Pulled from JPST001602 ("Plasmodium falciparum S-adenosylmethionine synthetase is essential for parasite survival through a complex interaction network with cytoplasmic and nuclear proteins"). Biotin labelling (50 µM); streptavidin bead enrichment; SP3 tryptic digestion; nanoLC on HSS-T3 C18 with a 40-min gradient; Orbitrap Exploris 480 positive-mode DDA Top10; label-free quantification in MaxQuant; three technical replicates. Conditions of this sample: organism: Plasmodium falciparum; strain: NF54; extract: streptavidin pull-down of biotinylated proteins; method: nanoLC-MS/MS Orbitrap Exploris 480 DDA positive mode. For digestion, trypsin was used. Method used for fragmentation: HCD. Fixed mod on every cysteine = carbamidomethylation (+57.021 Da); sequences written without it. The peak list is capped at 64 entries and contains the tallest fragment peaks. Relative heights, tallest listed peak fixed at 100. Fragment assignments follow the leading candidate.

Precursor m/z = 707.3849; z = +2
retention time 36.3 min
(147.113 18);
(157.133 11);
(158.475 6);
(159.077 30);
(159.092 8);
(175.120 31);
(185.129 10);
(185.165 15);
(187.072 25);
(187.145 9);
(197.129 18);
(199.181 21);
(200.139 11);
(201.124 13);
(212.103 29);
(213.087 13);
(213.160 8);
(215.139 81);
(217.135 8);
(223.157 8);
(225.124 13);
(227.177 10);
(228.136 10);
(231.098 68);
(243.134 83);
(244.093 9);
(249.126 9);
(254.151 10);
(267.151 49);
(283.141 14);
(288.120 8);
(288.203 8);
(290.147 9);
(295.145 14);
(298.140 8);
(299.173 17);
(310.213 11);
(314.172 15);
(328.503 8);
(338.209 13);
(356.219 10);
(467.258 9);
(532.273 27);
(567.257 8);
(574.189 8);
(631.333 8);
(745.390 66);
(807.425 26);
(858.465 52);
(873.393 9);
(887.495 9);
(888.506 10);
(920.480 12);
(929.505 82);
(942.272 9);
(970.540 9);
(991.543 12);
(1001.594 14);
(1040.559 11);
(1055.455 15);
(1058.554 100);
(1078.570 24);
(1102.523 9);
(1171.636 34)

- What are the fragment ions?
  [(157.133, "int AI-CO"), (175.120, "y1"), (185.129, "int AI"), (185.165, "int VL-CO"), (199.181, "int LI-CO"), (200.139, "int IN-CO"), (213.160, "int VL"), (215.139, "a2"), (225.124, "b2-H2O"), (227.177, "int LI"), (228.136, "int IN"), (243.134, "b2"), (290.147, "y2"), (299.173, "int AIN"), (314.172, "int IEA"), (338.209, "b3-H2O"), (356.219, "b3"), (467.258, "b4-H2O"), (532.273, "y4"), (745.390, "y6"), (858.465, "y7"), (929.505, "y8"), (1058.554, "y9"), (1171.636, "y10")]

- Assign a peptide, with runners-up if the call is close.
  ELIEAINVLEDR
Confidence: 99%

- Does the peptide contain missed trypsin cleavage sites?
  No.